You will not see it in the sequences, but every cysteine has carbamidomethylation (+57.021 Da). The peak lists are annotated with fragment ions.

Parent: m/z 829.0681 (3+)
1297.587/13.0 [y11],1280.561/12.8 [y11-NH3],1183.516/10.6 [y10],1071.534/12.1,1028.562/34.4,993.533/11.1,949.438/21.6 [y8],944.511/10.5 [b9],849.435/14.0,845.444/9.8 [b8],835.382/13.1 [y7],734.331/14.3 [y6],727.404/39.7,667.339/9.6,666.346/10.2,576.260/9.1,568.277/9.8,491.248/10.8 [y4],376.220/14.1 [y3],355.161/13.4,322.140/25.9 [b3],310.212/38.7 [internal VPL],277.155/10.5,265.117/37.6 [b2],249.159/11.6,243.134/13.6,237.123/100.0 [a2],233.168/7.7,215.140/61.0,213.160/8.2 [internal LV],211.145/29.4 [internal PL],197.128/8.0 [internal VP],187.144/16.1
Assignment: TYGVDVPLVLMNSFNTNEDTQK (prob. 0.99)
Mods: none
Formula: C108H169N27O38S
Precursor error: -0.7 ppm
Explained intensity: 57%
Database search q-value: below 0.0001

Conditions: Sample source (organism): Caenorhabditis elegans. Experimental condition: material: whole animals, neuronal proteins labelled by TurboID; genotype: pan-neuronal pkc-1(A160E) gain of function; pan-neuronal TurboID; time: young adult; extract: streptavidin-enriched proteins, total peptides. The digestion used trypsin. Fragmentation was carried out by HCD, with Q Exactive HF as the instrument.